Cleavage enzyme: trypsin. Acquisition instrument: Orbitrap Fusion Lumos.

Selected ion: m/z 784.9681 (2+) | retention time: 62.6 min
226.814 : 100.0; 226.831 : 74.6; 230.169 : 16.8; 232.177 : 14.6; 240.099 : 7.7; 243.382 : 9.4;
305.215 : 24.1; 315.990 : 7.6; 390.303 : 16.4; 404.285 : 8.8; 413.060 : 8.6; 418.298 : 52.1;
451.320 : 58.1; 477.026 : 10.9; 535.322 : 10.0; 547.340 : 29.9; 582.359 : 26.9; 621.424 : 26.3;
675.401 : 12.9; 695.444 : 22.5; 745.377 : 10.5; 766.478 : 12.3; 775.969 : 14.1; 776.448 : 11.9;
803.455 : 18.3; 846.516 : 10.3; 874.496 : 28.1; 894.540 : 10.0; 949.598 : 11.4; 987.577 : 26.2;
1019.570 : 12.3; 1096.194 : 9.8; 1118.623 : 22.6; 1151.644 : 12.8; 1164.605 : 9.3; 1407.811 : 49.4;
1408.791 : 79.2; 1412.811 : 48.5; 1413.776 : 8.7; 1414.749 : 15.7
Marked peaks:
y1 +K(+304.21)	451.320
y2 +M	582.359
y3 +L	695.444
y4 +A	766.478
y5 +Q	894.540
y7 +EQ	1151.644
b1 +(+304.21)-L	418.298
b2 +E	547.340
b3 +Q	675.401
b4 +Q	803.455
b5 +A	874.496
b6 +L	987.577
b7 +M	1118.623
a1	390.303
prec-H2O^2+	775.969
cleaved tag	305.215
Leading candidate: (+304.21)-LEQQALMK(+304.21) (confidence 0.99)
Formula: C57[13C]14H123N13[15N]4O19S
Intensity explained: 40%
Order not fixed by the main ion series: none